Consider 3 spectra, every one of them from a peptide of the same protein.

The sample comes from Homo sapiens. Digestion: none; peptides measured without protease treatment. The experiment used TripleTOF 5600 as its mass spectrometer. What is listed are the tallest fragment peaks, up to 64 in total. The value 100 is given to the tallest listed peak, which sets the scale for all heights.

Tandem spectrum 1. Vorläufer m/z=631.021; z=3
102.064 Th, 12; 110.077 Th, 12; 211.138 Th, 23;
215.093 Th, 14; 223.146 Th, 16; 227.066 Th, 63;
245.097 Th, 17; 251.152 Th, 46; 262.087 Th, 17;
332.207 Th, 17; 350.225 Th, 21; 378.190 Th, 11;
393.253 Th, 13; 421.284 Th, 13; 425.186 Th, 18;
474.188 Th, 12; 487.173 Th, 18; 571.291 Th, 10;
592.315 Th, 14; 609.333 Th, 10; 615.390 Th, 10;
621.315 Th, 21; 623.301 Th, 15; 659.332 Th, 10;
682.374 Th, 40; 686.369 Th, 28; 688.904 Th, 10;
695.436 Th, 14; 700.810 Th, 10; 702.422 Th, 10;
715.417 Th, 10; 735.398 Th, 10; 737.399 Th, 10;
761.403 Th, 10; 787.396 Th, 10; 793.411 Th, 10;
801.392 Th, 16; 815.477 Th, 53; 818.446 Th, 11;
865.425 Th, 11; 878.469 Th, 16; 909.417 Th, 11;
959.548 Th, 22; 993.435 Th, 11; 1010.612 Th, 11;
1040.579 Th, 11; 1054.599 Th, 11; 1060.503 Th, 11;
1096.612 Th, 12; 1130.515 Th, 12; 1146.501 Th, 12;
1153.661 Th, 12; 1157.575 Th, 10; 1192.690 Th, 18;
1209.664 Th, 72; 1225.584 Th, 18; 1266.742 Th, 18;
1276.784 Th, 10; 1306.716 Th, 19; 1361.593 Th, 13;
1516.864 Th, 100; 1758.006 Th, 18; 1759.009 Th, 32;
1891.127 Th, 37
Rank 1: HLVSTTKTEVIPPLIEN
Probability: 99%
Peak assignments:
1516.86 → b(14)
1209.66 → b(11)
815.48 → b(15)^2+
251.15 → b(2)
682.37 → y(6)
1759.01 → b(16)
621.32 → b(6)-H2O
350.23 → b(3)
1306.72 → b(12)
1192.69 → b(11)-NH3
332.21 → b(3)-H2O
421.28 → internal IPPL
1096.61 → b(10)
702.42 → b(13)^2+

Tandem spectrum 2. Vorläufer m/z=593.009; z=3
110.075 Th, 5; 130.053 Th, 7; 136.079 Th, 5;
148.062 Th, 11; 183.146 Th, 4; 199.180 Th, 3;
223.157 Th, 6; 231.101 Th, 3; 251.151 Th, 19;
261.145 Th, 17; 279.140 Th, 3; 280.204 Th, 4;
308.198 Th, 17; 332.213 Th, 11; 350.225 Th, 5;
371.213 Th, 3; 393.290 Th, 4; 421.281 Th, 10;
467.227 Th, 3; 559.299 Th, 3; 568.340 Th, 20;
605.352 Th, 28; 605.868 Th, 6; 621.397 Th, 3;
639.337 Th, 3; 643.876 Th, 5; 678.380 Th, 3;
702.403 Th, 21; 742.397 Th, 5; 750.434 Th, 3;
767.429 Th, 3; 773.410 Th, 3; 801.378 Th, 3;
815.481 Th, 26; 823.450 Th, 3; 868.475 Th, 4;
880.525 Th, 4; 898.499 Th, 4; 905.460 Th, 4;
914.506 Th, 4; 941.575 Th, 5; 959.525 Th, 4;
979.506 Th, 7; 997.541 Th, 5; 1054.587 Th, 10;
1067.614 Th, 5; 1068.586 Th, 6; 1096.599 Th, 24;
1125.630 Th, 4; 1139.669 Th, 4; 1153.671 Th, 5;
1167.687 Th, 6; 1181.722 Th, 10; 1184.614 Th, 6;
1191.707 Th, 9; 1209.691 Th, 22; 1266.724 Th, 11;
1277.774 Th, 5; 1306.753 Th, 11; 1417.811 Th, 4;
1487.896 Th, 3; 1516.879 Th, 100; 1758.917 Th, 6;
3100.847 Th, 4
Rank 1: HLVSTTKTEVIPPLIE
Probability: 99%
Peak assignments:
1516.88 → b(14)
605.35 → b(11)^2+
815.48 → b(15)^2+
1096.60 → b(10)
1209.69 → b(11)
702.40 → b(13)^2+
568.34 → y(5)
251.15 → b(2)
261.15 → y(2)
308.20 → internal IPP
1306.75 → b(12)
148.06 → y(1)
332.21 → b(3)-H2O
421.28 → internal IPPL
1191.71 → b(11)-H2O
130.05 → y(1)-H2O
979.51 → b(9)-H2O
223.16 → a(2)
350.23 → b(3)
997.54 → b(9)
110.08 → a(1)
868.48 → b(8)
639.34 → b(6)
767.43 → b(7)
750.43 → b(7)-NH3
231.10 → internal TE

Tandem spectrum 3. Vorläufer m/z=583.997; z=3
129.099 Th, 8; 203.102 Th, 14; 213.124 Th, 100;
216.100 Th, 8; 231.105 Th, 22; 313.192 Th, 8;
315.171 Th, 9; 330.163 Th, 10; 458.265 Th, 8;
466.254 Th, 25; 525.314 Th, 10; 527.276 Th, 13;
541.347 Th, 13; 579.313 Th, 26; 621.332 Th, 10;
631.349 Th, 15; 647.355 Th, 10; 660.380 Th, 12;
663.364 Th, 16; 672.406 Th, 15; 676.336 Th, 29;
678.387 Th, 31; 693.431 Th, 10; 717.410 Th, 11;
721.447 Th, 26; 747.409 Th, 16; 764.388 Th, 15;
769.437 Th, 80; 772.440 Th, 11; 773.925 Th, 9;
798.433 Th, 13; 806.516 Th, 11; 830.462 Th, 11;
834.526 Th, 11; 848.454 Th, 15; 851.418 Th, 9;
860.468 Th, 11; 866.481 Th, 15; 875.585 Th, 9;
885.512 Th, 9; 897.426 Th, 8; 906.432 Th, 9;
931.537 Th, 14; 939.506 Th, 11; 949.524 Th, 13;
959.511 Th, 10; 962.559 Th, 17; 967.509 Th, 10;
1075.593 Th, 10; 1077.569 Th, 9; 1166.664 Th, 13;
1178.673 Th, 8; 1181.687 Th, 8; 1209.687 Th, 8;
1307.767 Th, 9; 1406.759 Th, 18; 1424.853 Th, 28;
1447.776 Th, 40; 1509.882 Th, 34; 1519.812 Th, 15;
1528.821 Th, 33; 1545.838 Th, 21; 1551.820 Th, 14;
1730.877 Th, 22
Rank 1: NTLHLVSTTKTEVIPP
Probability: 99%
Peak assignments:
213.12 → y(2)
769.44 → b(14)^2+
678.39 → b(6)
579.31 → b(5)
466.25 → b(4)
1406.76 → b(13)-H2O
747.41 → b(7)-H2O
663.36 → b(12)^2+
1519.81 → b(14)-H2O
866.48 → b(8)
848.45 → b(8)-H2O
949.52 → b(9)-H2O
660.38 → b(6)-H2O
330.16 → internal TEV
967.51 → b(9)
458.27 → internal KTEV
1178.67 → b(11)-H2O
216.10 → b(2)

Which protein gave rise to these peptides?
Apolipoprotein B-100 (APOB, P04114).